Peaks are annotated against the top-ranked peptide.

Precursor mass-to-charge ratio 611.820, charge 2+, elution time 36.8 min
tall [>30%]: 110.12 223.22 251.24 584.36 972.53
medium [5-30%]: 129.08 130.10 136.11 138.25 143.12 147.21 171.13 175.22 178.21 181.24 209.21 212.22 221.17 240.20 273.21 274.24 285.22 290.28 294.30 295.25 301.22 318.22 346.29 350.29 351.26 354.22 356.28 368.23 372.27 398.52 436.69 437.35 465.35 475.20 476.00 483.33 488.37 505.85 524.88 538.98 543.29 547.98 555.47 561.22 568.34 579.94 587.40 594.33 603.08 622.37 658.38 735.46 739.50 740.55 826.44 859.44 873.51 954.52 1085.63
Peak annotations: {"147.21": "y1", "294.30": "y2", "351.26": "y3", "488.37": "y4", "859.44": "y7", "972.53": "y8", "1085.63": "y9", "543.29": "y9²⁺", "251.24": "b2", "735.46": "b6", "465.35": "b8²⁺", "129.08": "y1-H2O", "954.52": "y8-H2O", "346.29": "b3-H2O", "223.22": "a2", "603.08": "p-H2O²⁺"}
Top hit: HILNEQHGFK (almost certain, 99%)
Elemental formula: C55H83N17O15
Share of listed intensity explained: 41%
Bonds covered: 7 of 9
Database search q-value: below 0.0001
Observed mass: 1221.625 Da
Residues whose order the peaks leave open: N4-Q6

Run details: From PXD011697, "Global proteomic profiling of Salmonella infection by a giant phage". This one is from Salmonella phage SPN3US. Sample details: material: cells; medium: M9CA medium with glucose. The digestion used trypsin. These spectra were measured on Orbitrap Fusion Lumos. Fragment tolerance: 0.5 m/z.